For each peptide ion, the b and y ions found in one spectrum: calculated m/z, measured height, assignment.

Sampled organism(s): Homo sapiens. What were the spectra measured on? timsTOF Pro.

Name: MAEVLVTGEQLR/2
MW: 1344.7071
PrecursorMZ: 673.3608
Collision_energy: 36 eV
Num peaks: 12
332.127 67 b3
416.262 38 y3
431.196 56 b4
544.280 23 b5
545.304 29 y4
602.326 35 y5
643.348 37 b6
703.373 50 y6
802.442 45 y7
915.526 100 y8
1014.594 37 y9
1143.637 12 y10

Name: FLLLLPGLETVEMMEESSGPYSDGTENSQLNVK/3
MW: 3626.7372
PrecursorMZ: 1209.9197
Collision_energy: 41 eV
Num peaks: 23
261.160 64 b2
360.224 46 y3
473.308 34 y4
487.328 64 b4
600.412 93 b5
601.367 34 y5
646.310 61 y12++
697.465 23 b6
776.368 61 y14++
802.442 40 y7
804.879 61 y15++
848.395 70 y16++
867.570 50 b8
891.911 57 y17++
1020.953 41 y19++
1032.532 12 y9
1086.474 72 y20++
1089.553 21 y10
1097.661 52 b10
1196.729 44 b11
1204.580 100 y11
1291.612 73 y12
1514.674 60 y28++

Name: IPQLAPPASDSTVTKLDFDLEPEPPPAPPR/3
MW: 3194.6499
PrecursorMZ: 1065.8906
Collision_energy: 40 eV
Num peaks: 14
339.203 68 b3
452.287 49 b4
523.324 85 b5
634.367 34 y6
731.420 54 y7
875.499 26 b9
957.515 44 y9
999.015 100 b19++
1055.557 91 b20++
1086.558 58 y10
1120.078 38 b21++
1199.642 16 y11
1337.174 75 y25++
1372.693 63 y26++

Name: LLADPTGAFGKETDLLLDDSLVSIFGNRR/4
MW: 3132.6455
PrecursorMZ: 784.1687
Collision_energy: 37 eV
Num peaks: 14
413.239 51 b4
574.830 9 y10++
689.857 100 y12++
739.398 6 b8
746.399 63 y13++
802.941 79 y14++
859.483 64 y15++
916.997 84 y16++
943.488 6 b10
1032.042 14 y18++
1096.089 52 y19++
1124.600 43 y20++
1198.134 47 y21++
1262.164 48 y23++

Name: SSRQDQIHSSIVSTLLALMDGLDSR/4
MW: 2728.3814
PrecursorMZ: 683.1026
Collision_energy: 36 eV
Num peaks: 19
175.119 7 y1
230.119 7 b4++
262.151 73 y2
453.721 92 y8++
547.283 88 y5
563.765 52 b10++
574.258 63 b5
620.307 50 b11++
662.310 35 y6
669.842 55 b12++
702.317 51 b6
763.882 78 b14++
793.351 49 y7
815.401 33 b7
820.424 59 b15++
876.966 100 b16++
906.435 13 y8
969.026 43 b18++
977.472 52 y9

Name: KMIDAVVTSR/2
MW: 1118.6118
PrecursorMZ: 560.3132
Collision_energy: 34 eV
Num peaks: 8
462.267 71 y4
488.254 78 b4
559.291 52 b5
561.336 100 y5
632.373 85 y6
747.400 71 y7
860.484 89 y8
991.524 59 y9

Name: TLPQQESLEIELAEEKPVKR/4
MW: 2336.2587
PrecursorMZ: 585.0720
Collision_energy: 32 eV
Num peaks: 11
303.214 100 y2
443.261 68 y7++
478.780 81 y8++
499.335 36 y4
535.322 93 y9++
599.843 91 y10++
656.385 51 y11++
784.384 21 b7
885.515 39 y7
956.552 58 y8
1062.071 7 y18++

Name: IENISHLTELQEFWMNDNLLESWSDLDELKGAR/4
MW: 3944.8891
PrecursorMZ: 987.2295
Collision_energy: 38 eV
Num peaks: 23
243.134 46 b2
303.178 49 y3
454.745 45 b8++
575.809 77 b10++
639.838 64 b11++
704.359 70 b12++
753.365 52 y13++
777.894 20 b13++
807.436 48 b7
809.907 19 y14++
870.933 100 b14++
908.484 40 b8
923.471 43 y16++
936.453 85 b15++
1037.526 38 b9
1038.006 45 y18++
1103.526 29 y19++
1103.569 35 y10
1150.610 7 b10
1196.566 38 y20++
1270.100 42 y21++
1278.669 44 b11
1554.780 34 b13